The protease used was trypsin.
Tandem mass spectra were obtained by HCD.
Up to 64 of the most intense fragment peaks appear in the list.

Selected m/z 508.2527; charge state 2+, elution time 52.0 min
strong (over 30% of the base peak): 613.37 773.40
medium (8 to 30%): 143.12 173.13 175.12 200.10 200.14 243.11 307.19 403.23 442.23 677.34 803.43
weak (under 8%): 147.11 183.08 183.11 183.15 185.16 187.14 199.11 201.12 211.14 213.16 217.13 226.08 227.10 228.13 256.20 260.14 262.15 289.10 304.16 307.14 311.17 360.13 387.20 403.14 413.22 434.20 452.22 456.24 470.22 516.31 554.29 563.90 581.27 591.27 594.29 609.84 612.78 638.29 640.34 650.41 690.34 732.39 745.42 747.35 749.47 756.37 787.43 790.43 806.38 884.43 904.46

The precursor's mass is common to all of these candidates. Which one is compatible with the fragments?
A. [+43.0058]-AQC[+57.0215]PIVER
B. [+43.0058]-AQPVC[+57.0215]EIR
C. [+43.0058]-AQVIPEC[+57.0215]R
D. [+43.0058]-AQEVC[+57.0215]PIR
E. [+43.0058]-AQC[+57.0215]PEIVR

A

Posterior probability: 99%
What each peak is:
* 175.12 = y1
* 304.16 = y2
* 403.23 = y3
* 516.31 = y4
* 613.37 = y5
* 307.19 = y5^2+
* 773.40 = y6
* 387.20 = y6^2+
* 243.11 = b2
* 403.14 = b3
* 756.37 = y6-17
* 884.43 = y7-17
* 442.23 = y7-18^2+
* 226.08 = b2-17
* 183.15 = internal PI-28
* 185.16 = internal IV-28
* 211.14 = internal PI
* 213.16 = internal IV
* 289.10 = internal QC[+57.0215]